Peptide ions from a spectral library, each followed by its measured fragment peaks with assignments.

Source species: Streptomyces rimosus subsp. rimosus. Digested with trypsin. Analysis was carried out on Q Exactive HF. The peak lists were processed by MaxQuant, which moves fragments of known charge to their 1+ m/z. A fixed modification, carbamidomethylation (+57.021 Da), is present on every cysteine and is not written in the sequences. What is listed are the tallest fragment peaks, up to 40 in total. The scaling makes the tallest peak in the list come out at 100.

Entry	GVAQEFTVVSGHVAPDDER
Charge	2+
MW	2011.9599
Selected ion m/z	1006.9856
Peak	m/z	I	annotation
1	157.097	13	b2
2	175.119	23	y1
3	185.165	10
4	200.103	19	int. AQ
5	240.135	15
6	304.162	77	y2
7	315.167	18
8	329.147	12	int. AQE
9	419.189	22	y3
10	428.252	25
11	485.234	14	b5
12	631.269	64	y5
13	702.305	65	y6
14	784.471	12
15	801.373	27	y7
16	814.412	14	b8-H2O
17	938.434	23	y8
18	989.489	12
19	995.457	43	y9
20	1082.486	100	y10
21	1170.648	12
22	1176.569	15
23	1181.555	98	y11
24	1195.621	22
25	1212.601	17	b12
26	1240.575	17
27	1280.625	45	y12
28	1291.592	19
29	1311.670	21	b13
30	1355.588	15
31	1356.701	22
32	1381.679	91	y13
33	1404.675	13
34	1471.740	10
35	1528.741	49	y14
36	1657.789	38	y15
37	1856.881	10	y17
38	1948.924	17
39	1994.936	20
40	2014.970	36
//
Conf.: 0.99

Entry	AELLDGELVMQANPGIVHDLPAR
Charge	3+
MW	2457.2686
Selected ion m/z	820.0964
Peak	m/z	I	annotation
1	173.092	11	a2
2	175.120	5	y1
3	185.165	4	int. LV-CO
4	199.181	6	int. LL-CO
5	201.087	38	b2
6	213.160	4	int. LV
7	227.176	3	int. LL
8	260.107	8	int. MQ
9	300.156	7	int. GEL
10	302.099	11	int. DGE
11	314.173	28	b3
12	342.203	8	int. LLD
13	343.209	14	y3
14	415.183	14	int. LDGE
15	456.294	24	y4
16	514.251	6
17	528.271	4
18	571.322	9	y5
19	612.389	7
20	708.381	23	y6
21	728.350	6	b7
22	807.449	22	y7
23	809.437	4	y15++
24	920.533	5	y8
25	949.481	4
26	977.557	10	y9
27	1025.537	6
28	1056.573	10
29	1074.608	100	y10
30	1119.581	4
31	1188.652	29	y11
32	1259.688	31	y12
33	1370.726	10	y13-NH3
34	1387.748	18	y13
35	1518.787	34	y14
36	1618.851	5
37	1639.852	6
38	1730.940	4	y16
39	1959.970	4
40	2032.038	4	y19
//
Conf.: 0.99

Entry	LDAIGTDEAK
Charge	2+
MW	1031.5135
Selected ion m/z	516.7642
Peak	m/z	I	annotation
1	84.082	3	K-NH3 immonium
2	86.097	100	L/I immonium
3	110.072	5
4	129.103	7	y1-H2O
5	147.113	7	y1
6	157.134	20	int. AI-CO
7	159.077	3	int. GT
8	175.119	8
9	183.113	12
10	185.129	4	int. AI
11	191.088	5
12	201.124	25	a2
13	212.103	4
14	218.151	14	y2
15	229.119	64	b2
16	245.077	3	int. DE
17	254.150	4
18	256.093	3
19	272.161	3	a3
20	282.145	3	b3-H2O
21	300.156	36	b3
22	316.115	4	int. DEA
23	329.183	6	y3-H2O
24	347.193	7	y3
25	367.235	10
26	384.236	7
27	403.148	4	int. GTDE
28	456.174	3
29	462.219	5	y4
30	474.185	5
31	563.267	4	y5
32	579.339	3
33	602.279	3	y6-H2O
34	620.289	66	y6
35	688.344	4
36	689.348	5
37	733.375	19	y7
38	777.439	4
39	804.412	27	y8
40	919.440	16	y9
//
Conf.: 0.99

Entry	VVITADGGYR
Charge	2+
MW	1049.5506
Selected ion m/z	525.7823
Peak	m/z	I	annotation
1	84.045	8
2	84.082	9
3	86.097	95	L/I immonium
4	101.072	9
5	110.072	100
6	120.081	11
7	129.103	14
8	136.076	11	Y immonium
9	147.113	8
10	157.097	9
11	171.150	85	a2
12	175.119	33	y1
13	187.144	9	int. IT-CO
14	197.129	11	int. IT-H2O
15	199.145	56	b2
16	203.103	34
17	214.155	11
18	215.140	10	int. IT
19	296.150	18
20	324.147	12
21	338.183	17	y2
22	452.226	50	y4
23	513.317	8
24	567.254	13	y5
25	579.329	8
26	638.288	28	y6
27	707.381	21
28	711.413	21
29	727.410	27
30	735.371	12
31	739.338	74	y7
32	808.470	59
33	820.459	29
34	848.452	20
35	852.421	76	y8
36	913.490	37
37	950.501	9
38	951.495	13	y9
39	1031.524	9
40	1049.548	53
//
Conf.: 0.99